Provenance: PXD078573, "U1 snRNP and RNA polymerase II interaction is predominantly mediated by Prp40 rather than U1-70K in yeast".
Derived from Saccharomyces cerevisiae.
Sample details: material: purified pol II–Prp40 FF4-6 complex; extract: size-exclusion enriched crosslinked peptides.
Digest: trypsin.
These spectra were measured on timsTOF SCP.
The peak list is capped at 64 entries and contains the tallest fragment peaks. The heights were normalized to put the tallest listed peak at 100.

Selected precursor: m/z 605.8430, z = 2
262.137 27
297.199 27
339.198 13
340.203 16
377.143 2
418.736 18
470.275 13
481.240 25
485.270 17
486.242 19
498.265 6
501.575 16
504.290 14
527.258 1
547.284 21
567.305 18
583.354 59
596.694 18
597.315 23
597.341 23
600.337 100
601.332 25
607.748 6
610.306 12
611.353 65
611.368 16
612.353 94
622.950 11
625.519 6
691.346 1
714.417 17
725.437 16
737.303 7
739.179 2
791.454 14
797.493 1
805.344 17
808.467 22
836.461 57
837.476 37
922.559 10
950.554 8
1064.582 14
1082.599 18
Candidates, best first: {"(+27.99)-RIEAIPQIDK": "low, 40%"}
Measured neutral mass: 1209.671 Da
Identified fragments:
m/z 262.137: y2+
m/z 418.736: b7++
m/z 470.275: a4+
m/z 481.240: b4-NH3+
m/z 485.270: y4-H2O+
m/z 498.265: b4+
m/z 583.354: a5+
m/z 597.341: p-NH3++
m/z 600.337: y5+
m/z 611.353: b5+
m/z 808.467: a7+
m/z 836.461: b7+
m/z 1064.582: b9+